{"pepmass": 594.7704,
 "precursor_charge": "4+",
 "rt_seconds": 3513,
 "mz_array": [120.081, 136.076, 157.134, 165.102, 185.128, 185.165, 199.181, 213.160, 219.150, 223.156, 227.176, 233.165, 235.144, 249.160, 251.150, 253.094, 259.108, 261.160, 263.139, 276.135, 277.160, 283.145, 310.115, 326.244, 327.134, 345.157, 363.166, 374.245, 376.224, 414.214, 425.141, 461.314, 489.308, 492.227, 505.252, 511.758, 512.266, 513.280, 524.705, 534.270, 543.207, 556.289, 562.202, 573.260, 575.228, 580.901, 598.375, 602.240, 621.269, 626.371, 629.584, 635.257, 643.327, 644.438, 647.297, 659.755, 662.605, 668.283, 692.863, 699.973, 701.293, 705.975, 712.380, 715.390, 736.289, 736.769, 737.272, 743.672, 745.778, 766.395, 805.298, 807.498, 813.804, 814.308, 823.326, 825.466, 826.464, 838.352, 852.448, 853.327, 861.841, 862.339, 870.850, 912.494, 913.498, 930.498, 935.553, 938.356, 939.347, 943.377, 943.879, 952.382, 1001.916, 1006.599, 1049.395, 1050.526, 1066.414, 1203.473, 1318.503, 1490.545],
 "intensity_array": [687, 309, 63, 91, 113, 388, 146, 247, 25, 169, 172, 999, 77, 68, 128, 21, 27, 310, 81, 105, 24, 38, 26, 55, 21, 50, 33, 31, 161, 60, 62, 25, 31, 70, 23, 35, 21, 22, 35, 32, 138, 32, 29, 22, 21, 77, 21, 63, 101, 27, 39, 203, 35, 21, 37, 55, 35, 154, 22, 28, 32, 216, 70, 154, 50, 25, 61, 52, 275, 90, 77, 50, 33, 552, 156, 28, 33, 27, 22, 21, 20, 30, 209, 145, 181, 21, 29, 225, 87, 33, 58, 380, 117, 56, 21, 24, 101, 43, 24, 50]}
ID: FLLVYLHGDDHQDSDEFC(cam)R(+10), probability 99%
PTMs: carbamidomethylation on C18 and a heavy SILAC label on R19
Theoretical neutral mass: 2375.0516 Da
Backbone bonds with an ion: 17 of 18
Taxon: Homo sapiens
Observed mass: 2375.052 Da
Residues the ladder does not order: G8-D9
Fragment annotation:
m/z 120.081: imm. F
m/z 136.076: imm. Y
m/z 185.128: y_1
m/z 185.165: int LV-CO
m/z 199.181: int LL-CO
m/z 213.160: int LV
m/z 223.156: int LH-CO
m/z 227.176: int LL
m/z 233.165: a_2
m/z 235.144: int VY-CO
m/z 249.160: int YL-CO
m/z 251.150: int LH
m/z 253.094: int DH
m/z 261.160: b_2
m/z 263.139: int VY
m/z 277.160: int YL
m/z 310.115: int HGD
m/z 326.244: int LLV
m/z 345.157: y_2
m/z 374.245: b_3
m/z 376.224: int LVY
m/z 414.214: int YLH
m/z 425.141: int HGDD
m/z 489.308: int LLVY
m/z 492.227: y_3
m/z 513.280: int VYLH
m/z 524.705: y_8-H2O 2+
m/z 543.207: y_13 3+
m/z 580.901: y_14 3+
m/z 602.240: y_9 2+
m/z 621.269: y_4
m/z 635.257: y_15 3+
m/z 659.755: y_10 2+
m/z 668.283: y_16 3+
m/z 705.975: y_17 3+
m/z 736.289: y_5
m/z 736.769: y_12-H2O 2+
m/z 737.272: y_12-NH3 2+
m/z 743.672: y_18 3+
m/z 745.778: y_12 2+
m/z 814.308: y_13 2+
m/z 823.326: y_6
m/z 861.841: y_14-H2O 2+
m/z 862.339: y_14-NH3 2+
m/z 870.850: y_14 2+
m/z 938.356: y_7
m/z 939.347: y_7 isotope
m/z 943.377: y_15-H2O 2+
m/z 943.879: y_15-H2O 2+ isotope
m/z 952.382: y_15 2+
m/z 1001.916: y_16 2+
m/z 1049.395: y_8-NH3
m/z 1066.414: y_8
m/z 1203.473: y_9
m/z 1318.503: y_10
m/z 1490.545: y_12

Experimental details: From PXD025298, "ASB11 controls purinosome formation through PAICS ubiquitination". Organism: Homo sapiens. The study asks how the E3 ligase adaptor ASB11 controls purinosome formation through ubiquitination of the purine synthesis enzyme PAICS. Cells overexpressing ASB11 (heavy SILAC) or an empty vector (light SILAC) were treated with MG132 and mixed, and ubiquitinated peptides were enriched to map ASB11 substrates. Sample conditions: material: kidney cells; treatment: proteasome inhibitor MG132; dose: 1 mM; time: 16 hours; medium: SILAC DMEM with 10% dialyzed fetal bovine serum; extract: K-ε-GG ubiquitin remnant peptide enrichment; method: SILAC (heavy Arg10/Lys6 vs light), Orbitrap Elite; silac mix: ASB11 overexpression (heavy) vs empty vector (light). The protease used was trypsin. Fragmentation mode: HCD.